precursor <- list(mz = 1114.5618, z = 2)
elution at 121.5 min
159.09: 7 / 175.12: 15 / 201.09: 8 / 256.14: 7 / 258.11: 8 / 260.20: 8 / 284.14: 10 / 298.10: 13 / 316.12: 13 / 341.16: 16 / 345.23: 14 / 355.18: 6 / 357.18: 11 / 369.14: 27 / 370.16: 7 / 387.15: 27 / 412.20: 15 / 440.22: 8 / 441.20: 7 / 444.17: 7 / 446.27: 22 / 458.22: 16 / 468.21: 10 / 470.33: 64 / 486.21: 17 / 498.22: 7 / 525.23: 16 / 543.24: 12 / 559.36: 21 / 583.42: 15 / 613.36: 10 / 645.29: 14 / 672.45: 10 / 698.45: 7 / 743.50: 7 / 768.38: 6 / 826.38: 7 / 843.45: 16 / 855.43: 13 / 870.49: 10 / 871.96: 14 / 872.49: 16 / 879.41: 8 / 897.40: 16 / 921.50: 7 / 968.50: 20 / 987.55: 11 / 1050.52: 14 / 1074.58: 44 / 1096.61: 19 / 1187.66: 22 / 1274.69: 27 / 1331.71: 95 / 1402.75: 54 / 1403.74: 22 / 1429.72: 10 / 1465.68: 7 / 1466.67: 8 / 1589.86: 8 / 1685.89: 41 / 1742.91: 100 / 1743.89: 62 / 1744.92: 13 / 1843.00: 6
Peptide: EGEAVGPWAGSLSDEALLTGLR [near certain, 99%]
PTMs: none
Calculated monoisotopic mass: 2227.1121 Da
Precursor mass error: -1.4 ppm
Explained intensity: 66%
Backbone bonds with an ion: 15 of 21
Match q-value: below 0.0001
Measured neutral mass: 2227.109 Da
Stretches of unproven order: E1-E3, P7-W8, D14-A16, G20-L21
Fragment annotation: {"159.09": "immonium W", "175.12": "y1", "201.09": "internal-EA", "256.14": "internal-PW-CO", "258.11": "internal-GEA", "284.14": "internal-PW", "298.10": "b3-H2O", "316.12": "b3", "341.16": "internal-GPW", "345.23": "y3", "355.18": "internal-PWA", "357.18": "internal-GEAV", "369.14": "b4-H2O", "387.15": "b4", "412.20": "internal-GPWA", "446.27": "y4", "458.22": "a5", "468.21": "b5-H2O", "486.21": "b5", "525.23": "b6-H2O", "543.24": "b6", "559.36": "y5", "672.45": "y6", "826.38": "b8", "843.45": "y16++", "871.96": "y17++", "879.41": "b9-H2O", "897.40": "b9", "921.50": "y18++", "987.55": "y9", "1074.58": "y10", "1187.66": "y11", "1274.69": "y12", "1331.71": "y13", "1402.75": "y14", "1685.89": "y16", "1742.91": "y17"}

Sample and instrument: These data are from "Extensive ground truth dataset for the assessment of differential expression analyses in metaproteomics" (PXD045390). For digestion, trypsin was used. Acquisition details: instrument Orbitrap Exploris 480, fragmentation HCD.